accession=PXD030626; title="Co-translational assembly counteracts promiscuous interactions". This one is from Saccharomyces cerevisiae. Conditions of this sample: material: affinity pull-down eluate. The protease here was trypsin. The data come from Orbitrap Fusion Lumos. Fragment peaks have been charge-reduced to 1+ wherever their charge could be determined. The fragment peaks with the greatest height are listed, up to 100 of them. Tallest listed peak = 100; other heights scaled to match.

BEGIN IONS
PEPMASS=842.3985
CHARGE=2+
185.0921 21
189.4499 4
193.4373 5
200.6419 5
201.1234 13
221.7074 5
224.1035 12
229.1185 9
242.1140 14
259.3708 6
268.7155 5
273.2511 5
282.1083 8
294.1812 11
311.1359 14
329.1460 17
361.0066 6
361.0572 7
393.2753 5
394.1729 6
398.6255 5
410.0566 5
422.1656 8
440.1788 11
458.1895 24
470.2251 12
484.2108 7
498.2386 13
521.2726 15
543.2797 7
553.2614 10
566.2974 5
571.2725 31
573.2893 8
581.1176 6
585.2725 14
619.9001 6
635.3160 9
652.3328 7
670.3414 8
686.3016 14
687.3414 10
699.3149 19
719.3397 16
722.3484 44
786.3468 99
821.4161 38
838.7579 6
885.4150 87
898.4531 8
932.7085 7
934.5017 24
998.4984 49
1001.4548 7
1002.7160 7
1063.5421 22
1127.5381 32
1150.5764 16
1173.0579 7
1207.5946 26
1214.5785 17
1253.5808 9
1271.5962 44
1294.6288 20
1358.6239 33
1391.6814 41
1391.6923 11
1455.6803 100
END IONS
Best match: LDPSGSELVSNSGM[+15.9949]FK [0.99]
Chemical formula: C71H114N18O27S; Monoisotopic mass: 1682.7822 Da; Explained intensity: 81%; Bonds covered: 12 of 15; Protein: Tyrosine-protein phosphatase YVH1 (YVH1, Q02256); Location: 193-208; Taxon: Saccharomyces cerevisiae; Order not fixed by the main ion series: L1-D2, G13-M14, F15-K16
Peak annotations: 294.18: y2; 498.24: y4; 585.27: y5; 699.31: y6; 786.35: y7; 885.42: y8; 998.50: y9; 1127.54: y10; 1214.58: y11; 1271.60: y12; 1358.62: y13; 1455.68: y14; 229.12: b2; 470.23: b5; 686.30: b7; 898.45: b9; 521.27: y5-CH4SO; 635.32: y6-CH4SO; 722.35: y7-CH4SO; 821.42: y8-CH4SO; 934.50: y9-CH4SO; 1063.54: y10-CH4SO; 1150.58: y11-CH4SO; 1207.59: y12-CH4SO; 1253.58: y12-H2O; 1294.63: y13-CH4SO; 1391.68: y14-CH4SO; 719.34: y14-H2O²⁺; 201.12: a2; 185.09: int. PS; 224.10: int. PSG-H2O; 242.11: int. PSG; 329.15: int. PSGS; 458.19: int. PSGSE; 571.27: int. PSGSEL